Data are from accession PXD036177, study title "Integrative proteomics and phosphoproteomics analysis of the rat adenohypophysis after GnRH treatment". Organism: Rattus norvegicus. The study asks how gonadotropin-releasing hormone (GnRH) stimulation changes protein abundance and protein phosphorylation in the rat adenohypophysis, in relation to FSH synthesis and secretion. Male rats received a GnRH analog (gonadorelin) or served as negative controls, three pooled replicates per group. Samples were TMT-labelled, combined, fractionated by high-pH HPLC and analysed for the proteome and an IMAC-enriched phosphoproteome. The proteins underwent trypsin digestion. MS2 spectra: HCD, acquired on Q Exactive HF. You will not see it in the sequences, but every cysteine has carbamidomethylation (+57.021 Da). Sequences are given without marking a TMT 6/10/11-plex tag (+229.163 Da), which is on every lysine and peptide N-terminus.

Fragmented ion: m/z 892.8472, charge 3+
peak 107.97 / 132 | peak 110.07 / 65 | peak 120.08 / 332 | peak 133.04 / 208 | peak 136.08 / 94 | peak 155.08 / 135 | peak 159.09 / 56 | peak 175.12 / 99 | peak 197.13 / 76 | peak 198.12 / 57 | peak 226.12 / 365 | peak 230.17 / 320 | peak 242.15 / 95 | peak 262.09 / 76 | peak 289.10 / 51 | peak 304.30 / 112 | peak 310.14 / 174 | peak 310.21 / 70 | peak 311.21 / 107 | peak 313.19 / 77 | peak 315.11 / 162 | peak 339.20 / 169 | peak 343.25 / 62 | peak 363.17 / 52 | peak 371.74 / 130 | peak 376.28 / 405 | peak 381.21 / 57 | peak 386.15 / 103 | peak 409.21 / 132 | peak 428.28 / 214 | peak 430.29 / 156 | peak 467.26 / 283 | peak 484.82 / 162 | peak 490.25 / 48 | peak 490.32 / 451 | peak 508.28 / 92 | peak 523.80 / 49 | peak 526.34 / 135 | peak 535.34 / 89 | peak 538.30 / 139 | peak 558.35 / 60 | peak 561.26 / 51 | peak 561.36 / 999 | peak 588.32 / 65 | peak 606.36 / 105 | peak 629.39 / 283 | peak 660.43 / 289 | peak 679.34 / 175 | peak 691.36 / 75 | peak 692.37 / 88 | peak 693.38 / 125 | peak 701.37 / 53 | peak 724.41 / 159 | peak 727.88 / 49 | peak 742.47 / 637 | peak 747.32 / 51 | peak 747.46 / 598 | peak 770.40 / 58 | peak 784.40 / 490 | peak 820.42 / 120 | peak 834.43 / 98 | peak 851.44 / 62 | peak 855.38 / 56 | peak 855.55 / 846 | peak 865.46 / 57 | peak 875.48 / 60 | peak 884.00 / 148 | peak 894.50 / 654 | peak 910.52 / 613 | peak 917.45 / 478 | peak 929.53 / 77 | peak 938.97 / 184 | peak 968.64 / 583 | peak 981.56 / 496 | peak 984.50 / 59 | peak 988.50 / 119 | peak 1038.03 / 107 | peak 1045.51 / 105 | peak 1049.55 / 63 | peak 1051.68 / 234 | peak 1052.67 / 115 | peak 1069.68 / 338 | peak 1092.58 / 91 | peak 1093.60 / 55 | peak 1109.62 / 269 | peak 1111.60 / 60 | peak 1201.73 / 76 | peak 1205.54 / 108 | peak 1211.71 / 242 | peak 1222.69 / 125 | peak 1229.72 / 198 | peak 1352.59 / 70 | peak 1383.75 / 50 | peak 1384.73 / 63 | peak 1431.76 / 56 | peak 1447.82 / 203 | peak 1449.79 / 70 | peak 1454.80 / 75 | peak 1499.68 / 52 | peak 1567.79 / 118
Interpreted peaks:
- 561.36: y3
- 855.55: b6
- 742.47: b5
- 910.52: y6
- 747.46: y5
- 968.64: b7
- 981.56: y7
- 490.32: y2
- 376.28: y1
- 226.12: internal-PGA
- 1069.68: b8
- 230.17: intact tag
- 660.43: y4
- 629.39: b4
- 467.26: internal-PGALQ
- 1109.62: y8
- 1211.71: b9-H2O
- 1051.68: b8-H2O
- 133.04: imm. C(cam)
- 1447.82: y12
- 1229.72: b9
- 339.20: internal-PGAL
- 315.11: internal-CPG
- 724.41: y12++
- 538.30: internal-PGALQA
- 155.08: internal-PG
- 1052.67: b8-NH3
- 386.15: internal-CPGA
- 242.15: internal-LQ
- 136.08: imm. Y
- 313.19: internal-ALQ
- 1201.73: a9
- 262.09: internal-TC
- 558.35: b3
- 363.17: internal-QAY
Putative peptide: NLTALLLTCPGALQAYSVANK
How sure: almost certain, 99%
Mass error: +4.2 ppm; Intensity explained: 58%; Bond coverage: 15 of 20; Source protein: Phosphoinositide-3-kinase adaptor protein 1 (Pik3ap1, F1M784); Organism: Rattus norvegicus; Precursor neutral mass: 2675.520 Da; Residues the ladder does not order: N1-T3, P10-L13